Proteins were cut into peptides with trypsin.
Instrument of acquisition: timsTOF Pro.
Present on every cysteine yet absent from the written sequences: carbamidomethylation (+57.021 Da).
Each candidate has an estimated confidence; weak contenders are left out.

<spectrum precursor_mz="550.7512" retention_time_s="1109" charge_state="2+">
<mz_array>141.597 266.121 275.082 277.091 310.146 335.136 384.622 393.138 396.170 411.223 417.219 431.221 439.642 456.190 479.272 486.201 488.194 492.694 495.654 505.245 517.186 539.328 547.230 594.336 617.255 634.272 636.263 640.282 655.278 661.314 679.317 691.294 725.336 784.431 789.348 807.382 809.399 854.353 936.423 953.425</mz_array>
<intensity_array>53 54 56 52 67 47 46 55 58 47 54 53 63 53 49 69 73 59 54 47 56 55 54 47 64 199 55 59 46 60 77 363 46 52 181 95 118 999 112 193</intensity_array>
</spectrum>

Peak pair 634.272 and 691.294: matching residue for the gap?
Gap: 57.022 | Match: glycine (G) | Residue mass: 57.021

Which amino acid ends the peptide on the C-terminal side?
Arginine, i.e. R.

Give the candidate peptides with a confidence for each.
FVYGGCAGNR, probability 0.99

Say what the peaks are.
- 854.353: y8
- 691.294: y7
- 634.272: y6
- 953.425: y9
- 275.082: internal GGC
- 417.219: y4

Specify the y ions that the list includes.
y4, y6, y7, y8 and y9.

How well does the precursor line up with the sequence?
Calculated m/z: 550.7507; error: +0.8 ppm.

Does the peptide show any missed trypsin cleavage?
No missed sites.